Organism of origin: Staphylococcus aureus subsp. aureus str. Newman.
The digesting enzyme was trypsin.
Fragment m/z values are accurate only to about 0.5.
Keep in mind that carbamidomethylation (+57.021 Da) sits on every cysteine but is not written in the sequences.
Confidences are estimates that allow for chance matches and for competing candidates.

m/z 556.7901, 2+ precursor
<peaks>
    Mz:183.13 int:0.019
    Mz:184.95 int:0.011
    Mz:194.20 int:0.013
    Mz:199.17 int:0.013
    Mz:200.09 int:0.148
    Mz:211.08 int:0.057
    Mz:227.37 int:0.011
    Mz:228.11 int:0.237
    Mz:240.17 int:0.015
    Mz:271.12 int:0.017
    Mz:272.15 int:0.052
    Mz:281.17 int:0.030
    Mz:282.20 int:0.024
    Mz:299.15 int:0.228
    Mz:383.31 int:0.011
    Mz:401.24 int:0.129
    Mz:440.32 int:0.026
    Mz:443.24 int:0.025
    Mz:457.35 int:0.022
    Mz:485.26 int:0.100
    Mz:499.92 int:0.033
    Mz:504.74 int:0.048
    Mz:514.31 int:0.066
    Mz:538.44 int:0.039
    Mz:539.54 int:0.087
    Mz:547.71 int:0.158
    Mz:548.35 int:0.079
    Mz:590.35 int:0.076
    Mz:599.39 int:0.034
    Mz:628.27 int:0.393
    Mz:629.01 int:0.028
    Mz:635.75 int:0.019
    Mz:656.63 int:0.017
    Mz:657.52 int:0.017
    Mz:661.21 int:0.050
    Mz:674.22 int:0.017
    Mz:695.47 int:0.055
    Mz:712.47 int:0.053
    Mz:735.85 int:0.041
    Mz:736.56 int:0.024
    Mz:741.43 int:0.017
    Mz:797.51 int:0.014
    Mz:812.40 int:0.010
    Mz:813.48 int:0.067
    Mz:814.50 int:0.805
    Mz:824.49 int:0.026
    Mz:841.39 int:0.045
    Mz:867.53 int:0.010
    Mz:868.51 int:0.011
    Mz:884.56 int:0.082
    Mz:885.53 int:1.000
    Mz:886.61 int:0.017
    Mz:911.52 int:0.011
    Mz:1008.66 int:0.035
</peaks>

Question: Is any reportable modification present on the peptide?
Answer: Yes, the following: a heavy SILAC label on R9.

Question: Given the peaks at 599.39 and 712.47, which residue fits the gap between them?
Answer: The observed gap, 113.08, agrees with the residue mass of leucine or isoleucine (L/I), 113.08.

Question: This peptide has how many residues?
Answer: Its length is 9 residues.

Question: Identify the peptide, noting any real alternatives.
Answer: NLAWNIESR[Label:13C(6)15N(4)] [0.99]

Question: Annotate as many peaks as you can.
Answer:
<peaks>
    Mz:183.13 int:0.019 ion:unknown
    Mz:184.95 int:0.011 ion:unknown
    Mz:194.20 int:0.013 ion:unknown
    Mz:199.17 int:0.013 ion:unknown
    Mz:200.09 int:0.148 ion:a2
    Mz:211.08 int:0.057 ion:b2-NH3
    Mz:227.37 int:0.011 ion:unknown
    Mz:228.11 int:0.237 ion:b2
    Mz:240.17 int:0.015 ion:unknown
    Mz:271.12 int:0.017 ion:unknown
    Mz:272.15 int:0.052 ion:y2
    Mz:281.17 int:0.030 ion:b3-H2O
    Mz:282.20 int:0.024 ion:unknown
    Mz:299.15 int:0.228 ion:b3
    Mz:383.31 int:0.011 ion:unknown
    Mz:401.24 int:0.129 ion:y3
    Mz:440.32 int:0.026 ion:unknown
    Mz:443.24 int:0.025 ion:y7(2+)
    Mz:457.35 int:0.022 ion:a4
    Mz:485.26 int:0.100 ion:b4
    Mz:499.92 int:0.033 ion:y8(2+)
    Mz:504.74 int:0.048 ion:unknown
    Mz:514.31 int:0.066 ion:y4
    Mz:538.44 int:0.039 ion:unknown
    Mz:539.54 int:0.087 ion:unknown
    Mz:547.71 int:0.158 ion:precursor-H2O(2+)
    Mz:548.35 int:0.079 ion:unknown
    Mz:590.35 int:0.076 ion:unknown
    Mz:599.39 int:0.034 ion:b5
    Mz:628.27 int:0.393 ion:y5
    Mz:629.01 int:0.028 ion:unknown
    Mz:635.75 int:0.019 ion:unknown
    Mz:656.63 int:0.017 ion:unknown
    Mz:657.52 int:0.017 ion:unknown
    Mz:661.21 int:0.050 ion:unknown
    Mz:674.22 int:0.017 ion:unknown
    Mz:695.47 int:0.055 ion:b6-NH3
    Mz:712.47 int:0.053 ion:b6
    Mz:735.85 int:0.041 ion:unknown
    Mz:736.56 int:0.024 ion:unknown
    Mz:741.43 int:0.017 ion:unknown
    Mz:797.51 int:0.014 ion:unknown
    Mz:812.40 int:0.010 ion:unknown
    Mz:813.48 int:0.067 ion:a7
    Mz:814.50 int:0.805 ion:y6
    Mz:824.49 int:0.026 ion:b7-NH3
    Mz:841.39 int:0.045 ion:b7
    Mz:867.53 int:0.010 ion:unknown
    Mz:868.51 int:0.011 ion:unknown
    Mz:884.56 int:0.082 ion:unknown
    Mz:885.53 int:1.000 ion:y7
    Mz:886.61 int:0.017 ion:y7+i
    Mz:911.52 int:0.011 ion:unknown
    Mz:1008.66 int:0.035 ion:unknown
</peaks>

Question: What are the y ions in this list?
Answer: y2, y3, y4, y5, y6, y7 and y8.